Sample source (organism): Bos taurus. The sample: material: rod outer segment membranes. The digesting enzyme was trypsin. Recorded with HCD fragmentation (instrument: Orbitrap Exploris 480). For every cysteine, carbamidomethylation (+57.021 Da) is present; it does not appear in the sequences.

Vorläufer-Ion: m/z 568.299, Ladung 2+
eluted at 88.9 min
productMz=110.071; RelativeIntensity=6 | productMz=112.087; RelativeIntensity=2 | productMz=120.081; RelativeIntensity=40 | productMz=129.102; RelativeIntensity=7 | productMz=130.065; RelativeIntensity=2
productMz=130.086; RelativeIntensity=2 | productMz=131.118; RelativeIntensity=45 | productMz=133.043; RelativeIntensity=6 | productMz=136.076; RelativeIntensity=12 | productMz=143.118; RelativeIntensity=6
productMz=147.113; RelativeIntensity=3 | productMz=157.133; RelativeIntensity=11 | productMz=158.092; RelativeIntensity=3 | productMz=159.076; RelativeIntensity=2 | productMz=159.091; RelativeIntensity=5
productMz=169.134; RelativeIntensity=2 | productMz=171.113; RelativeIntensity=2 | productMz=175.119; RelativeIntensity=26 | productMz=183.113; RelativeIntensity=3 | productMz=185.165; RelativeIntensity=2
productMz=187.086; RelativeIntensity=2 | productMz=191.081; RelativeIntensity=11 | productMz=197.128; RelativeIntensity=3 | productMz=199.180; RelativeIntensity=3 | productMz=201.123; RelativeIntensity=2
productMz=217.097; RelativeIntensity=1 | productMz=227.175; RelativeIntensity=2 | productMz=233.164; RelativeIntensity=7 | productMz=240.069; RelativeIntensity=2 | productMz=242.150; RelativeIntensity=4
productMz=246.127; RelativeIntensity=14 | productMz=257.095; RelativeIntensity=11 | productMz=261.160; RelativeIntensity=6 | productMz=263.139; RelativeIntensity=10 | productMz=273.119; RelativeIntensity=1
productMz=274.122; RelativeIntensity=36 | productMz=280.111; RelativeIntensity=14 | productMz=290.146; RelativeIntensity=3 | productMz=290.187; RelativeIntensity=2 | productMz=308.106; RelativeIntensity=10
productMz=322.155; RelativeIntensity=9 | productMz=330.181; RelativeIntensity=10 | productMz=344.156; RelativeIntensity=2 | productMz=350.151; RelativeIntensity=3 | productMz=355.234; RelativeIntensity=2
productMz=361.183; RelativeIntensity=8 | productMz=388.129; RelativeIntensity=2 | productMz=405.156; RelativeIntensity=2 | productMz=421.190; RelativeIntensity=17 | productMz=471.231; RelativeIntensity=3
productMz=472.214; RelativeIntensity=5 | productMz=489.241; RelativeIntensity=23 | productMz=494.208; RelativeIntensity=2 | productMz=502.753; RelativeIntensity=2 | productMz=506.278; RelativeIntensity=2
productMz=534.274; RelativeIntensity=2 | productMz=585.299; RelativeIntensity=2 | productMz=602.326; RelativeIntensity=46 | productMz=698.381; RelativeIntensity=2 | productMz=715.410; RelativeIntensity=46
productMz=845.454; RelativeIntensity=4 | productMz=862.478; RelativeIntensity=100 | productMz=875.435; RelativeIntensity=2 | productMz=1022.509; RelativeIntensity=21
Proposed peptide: LCFLLQADR (99%)
PTMs: only the fixed ones
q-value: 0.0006
From protein: Rod cGMP-specific 3',5'-cyclic phosphodiesterase subunit alpha (PDE6A, P11541)
Position in protein: 85-93
Taxon: Bos taurus
Measured neutral mass: 1134.583 Da
Residues the ladder does not order: none
Matched peaks:
m/z 112.087: imm R-NH3
m/z 120.081: imm F
m/z 133.043: imm C(cam)
m/z 158.092: y1-NH3
m/z 175.119: y1
m/z 199.180: internal-LL-CO
m/z 227.175: internal-LL
m/z 233.164: internal-FL-CO
m/z 242.150: internal-LQ
m/z 246.127: a2
m/z 261.160: internal-FL
m/z 273.119: y2-NH3
m/z 274.122: b2
m/z 280.111: internal-CF-CO
m/z 290.146: y2
m/z 308.106: internal-CF
m/z 344.156: y3-NH3
m/z 355.234: internal-LLQ
m/z 361.183: y3
m/z 421.190: b3
m/z 471.231: y4-H2O
m/z 472.214: y4-NH3
m/z 489.241: y4
m/z 502.753: y8-H2O^2+
m/z 506.278: a4
m/z 534.274: b4
m/z 585.299: y5-NH3
m/z 602.326: y5
m/z 698.381: y6-NH3
m/z 715.410: y6
m/z 845.454: y7-NH3
m/z 862.478: y7
m/z 1022.509: y8